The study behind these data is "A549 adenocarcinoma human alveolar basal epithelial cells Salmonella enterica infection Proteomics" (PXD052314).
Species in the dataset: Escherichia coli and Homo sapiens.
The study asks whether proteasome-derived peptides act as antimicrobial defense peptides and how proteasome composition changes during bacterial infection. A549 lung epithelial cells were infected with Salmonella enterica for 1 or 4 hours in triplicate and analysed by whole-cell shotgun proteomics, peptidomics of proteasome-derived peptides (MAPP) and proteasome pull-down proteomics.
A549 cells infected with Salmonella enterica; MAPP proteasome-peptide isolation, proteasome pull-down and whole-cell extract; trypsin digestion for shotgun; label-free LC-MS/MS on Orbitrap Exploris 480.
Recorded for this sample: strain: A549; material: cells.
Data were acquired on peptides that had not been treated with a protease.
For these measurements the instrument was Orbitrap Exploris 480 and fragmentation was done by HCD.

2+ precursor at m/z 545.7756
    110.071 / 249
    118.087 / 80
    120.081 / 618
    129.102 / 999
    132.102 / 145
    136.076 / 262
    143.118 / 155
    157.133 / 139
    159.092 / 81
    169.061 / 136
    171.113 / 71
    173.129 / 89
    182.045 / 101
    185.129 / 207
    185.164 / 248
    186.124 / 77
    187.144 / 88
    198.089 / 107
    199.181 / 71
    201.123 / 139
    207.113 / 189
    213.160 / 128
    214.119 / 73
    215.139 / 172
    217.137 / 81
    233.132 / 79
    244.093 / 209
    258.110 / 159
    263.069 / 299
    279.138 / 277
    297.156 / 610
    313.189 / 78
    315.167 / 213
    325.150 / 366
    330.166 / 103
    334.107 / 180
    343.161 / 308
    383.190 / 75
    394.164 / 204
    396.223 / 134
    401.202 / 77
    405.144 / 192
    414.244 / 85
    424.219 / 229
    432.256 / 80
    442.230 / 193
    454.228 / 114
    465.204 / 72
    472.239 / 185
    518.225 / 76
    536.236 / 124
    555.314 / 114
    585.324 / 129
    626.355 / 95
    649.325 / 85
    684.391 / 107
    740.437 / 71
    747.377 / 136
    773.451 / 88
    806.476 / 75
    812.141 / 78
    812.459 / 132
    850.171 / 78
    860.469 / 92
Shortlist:
1. EGGVVIAADM[+15.9949]L: 0.99
Chemical formula: C46H79N11O17S; Calculated monoisotopic mass: 1089.5376 Da; Share of listed intensity explained: 40%; Backbone bonds with an ion: 8 of 10; Observed mass: 1089.537 Da; Order taken from the database: E1-G3
Ions assigned:
    110.071 / 249 (?)
    118.087 / 80 (?)
    120.081 / 618 (?)
    129.102 / 999 (?)
    132.102 / 145 (y1)
    136.076 / 262 (?)
    143.118 / 155 (?)
    157.133 / 139 (?)
    159.092 / 81 (?)
    169.061 / 136 (b2-H2O)
    171.113 / 71 (?)
    173.129 / 89 (?)
    182.045 / 101 (?)
    185.129 / 207 (?)
    185.164 / 248 (?)
    186.124 / 77 (?)
    187.144 / 88 (?)
    198.089 / 107 (?)
    199.181 / 71 (?)
    201.123 / 139 (?)
    207.113 / 189 (?)
    213.160 / 128 (?)
    214.119 / 73 (int(GGV))
    215.139 / 172 (y2-CH4SO)
    217.137 / 81 (?)
    233.132 / 79 (?)
    244.093 / 209 (b3)
    258.110 / 159 (int(AAD))
    263.069 / 299 (?)
    279.138 / 277 (y2)
    297.156 / 610 (?)
    313.189 / 78 (int(GGVV))
    315.167 / 213 (a4)
    325.150 / 366 (b4-H2O)
    330.166 / 103 (y3-CH4SO)
    334.107 / 180 (int(ADM[+15.9949]))
    343.161 / 308 (b4)
    383.190 / 75 (?)
    394.164 / 204 (y3)
    396.223 / 134 (?)
    401.202 / 77 (y4-CH4SO)
    405.144 / 192 (int(AADM[+15.9949]))
    414.244 / 85 (?)
    424.219 / 229 (b5-H2O)
    432.256 / 80 (?)
    442.230 / 193 (b5)
    454.228 / 114 (?)
    465.204 / 72 (y4)
    472.239 / 185 (y5-CH4SO)
    518.225 / 76 (y5-H2O)
    536.236 / 124 (y5)
    555.314 / 114 (b6)
    585.324 / 129 (y6-CH4SO)
    626.355 / 95 (b7)
    649.325 / 85 (y6)
    684.391 / 107 (y7-CH4SO)
    740.437 / 71 (?)
    747.377 / 136 (?)
    773.451 / 88 (?)
    806.476 / 75 (?)
    812.141 / 78 (?)
    812.459 / 132 (?)
    850.171 / 78 (?)
    860.469 / 92 (?)